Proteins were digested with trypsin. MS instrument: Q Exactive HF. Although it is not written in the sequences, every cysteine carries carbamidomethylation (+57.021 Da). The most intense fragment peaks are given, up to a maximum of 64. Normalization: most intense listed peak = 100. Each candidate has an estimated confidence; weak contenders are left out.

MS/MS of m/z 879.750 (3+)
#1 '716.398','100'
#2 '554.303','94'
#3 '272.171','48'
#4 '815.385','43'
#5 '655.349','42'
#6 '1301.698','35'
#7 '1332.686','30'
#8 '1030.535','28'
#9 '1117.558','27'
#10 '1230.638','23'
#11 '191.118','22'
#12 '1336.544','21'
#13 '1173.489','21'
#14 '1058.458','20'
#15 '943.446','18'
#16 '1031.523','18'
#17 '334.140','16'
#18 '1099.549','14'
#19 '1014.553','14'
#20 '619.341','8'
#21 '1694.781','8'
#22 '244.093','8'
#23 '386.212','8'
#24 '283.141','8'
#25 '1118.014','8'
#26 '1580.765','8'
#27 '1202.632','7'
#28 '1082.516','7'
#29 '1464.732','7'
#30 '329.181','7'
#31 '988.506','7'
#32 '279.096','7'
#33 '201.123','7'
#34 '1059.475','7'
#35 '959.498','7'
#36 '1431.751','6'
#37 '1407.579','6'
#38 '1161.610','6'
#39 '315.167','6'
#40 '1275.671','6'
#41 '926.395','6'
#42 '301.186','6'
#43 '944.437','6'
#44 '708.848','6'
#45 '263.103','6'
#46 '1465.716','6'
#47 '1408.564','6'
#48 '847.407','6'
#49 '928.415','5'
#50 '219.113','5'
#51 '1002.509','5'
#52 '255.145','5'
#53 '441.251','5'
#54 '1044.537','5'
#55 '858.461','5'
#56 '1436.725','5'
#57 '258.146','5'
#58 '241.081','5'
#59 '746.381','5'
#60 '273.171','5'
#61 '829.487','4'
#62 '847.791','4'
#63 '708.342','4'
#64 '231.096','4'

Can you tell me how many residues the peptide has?
Number of residues: 24.

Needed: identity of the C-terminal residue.
R = arginine.

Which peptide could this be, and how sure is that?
{"AFDAAVDRLASLAYDDQCTPANPR": "99%"}

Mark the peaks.
272.171 y2 +PR | 386.212 y3 +N | 554.303 y5 +PA | 655.349 y6 +T | 815.385 y7 +C | 943.446 y8 +Q | 1058.458 y9 +D | 1173.489 y10 +D | 1336.544 y11 +Y | 1407.579 y12 +A | 219.113 b2 +AF | 334.140 b3 +D | 959.498 b9 | 1030.535 b10 +A | 1117.558 b11 +S | 1230.638 b12 +L | 1301.698 b13 +A | 1464.732 b14 +Y | 1694.781 b16 +DD | 255.145 y2-NH3 | 1099.549 b11-H2O | 1118.014 b21-NH3 2+ | 191.118 a2 | 244.093 internal DQ | 263.103 internal FD | 279.096 internal YD | 283.141 internal PAN
Probably mixed in: ISGAVGNFANIPPFVEK (2+, m/z 880.47): 201.123 b2 | 329.181 b4 | 619.341 y5 | 716.398 y6 | 746.381 b8 | 1014.553 y9 | 1044.537 b11 | 1275.671 y11 | 1332.686 y12 | 1431.751 y13